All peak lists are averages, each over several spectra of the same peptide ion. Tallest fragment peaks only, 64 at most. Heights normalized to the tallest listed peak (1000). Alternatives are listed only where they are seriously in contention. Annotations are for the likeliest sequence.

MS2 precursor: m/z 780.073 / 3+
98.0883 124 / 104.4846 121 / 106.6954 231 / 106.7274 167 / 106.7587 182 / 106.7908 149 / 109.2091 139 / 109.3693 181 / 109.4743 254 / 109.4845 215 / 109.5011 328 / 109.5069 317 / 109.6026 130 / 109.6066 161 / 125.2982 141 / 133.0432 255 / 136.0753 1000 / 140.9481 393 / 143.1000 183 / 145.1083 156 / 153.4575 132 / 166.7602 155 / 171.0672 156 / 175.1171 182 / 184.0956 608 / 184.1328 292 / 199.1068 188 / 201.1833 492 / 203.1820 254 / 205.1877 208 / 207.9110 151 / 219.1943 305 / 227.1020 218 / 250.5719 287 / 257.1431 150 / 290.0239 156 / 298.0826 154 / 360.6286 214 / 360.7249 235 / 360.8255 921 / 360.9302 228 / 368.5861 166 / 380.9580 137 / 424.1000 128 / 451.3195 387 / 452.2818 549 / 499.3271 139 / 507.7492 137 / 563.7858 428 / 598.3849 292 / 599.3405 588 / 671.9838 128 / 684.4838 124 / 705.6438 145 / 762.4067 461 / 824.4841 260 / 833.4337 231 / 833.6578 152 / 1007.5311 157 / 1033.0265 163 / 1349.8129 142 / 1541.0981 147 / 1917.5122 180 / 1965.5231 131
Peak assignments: 451.3195 is y1; 598.3849 is y2; 824.4841 is y4; 452.2818 is b1; 599.3405 is b2; 762.4067 is b3; 833.4337 is b4; 1007.5311 is b6; 133.0432 is immonium C(cam); 136.0753 is immonium Y
Proposed peptide: [+304.2054]-FFYASSAC[+57.0215]IYPEFK[+304.2054] (prob. 0.99)
Elemental formula: C98[13C]14H160N22[15N]2O28S | Intensity explained: 26% | Protein: GDP-mannose 3,5-epimerase (At5g28840, Q93VR3) | Location: 138-151 | Protein's organism: Arabidopsis thaliana | Stretches of unproven order: A7-Y10, P11-E12

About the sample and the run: Sample source (organism): Arabidopsis thaliana. The fragments were produced by HCD.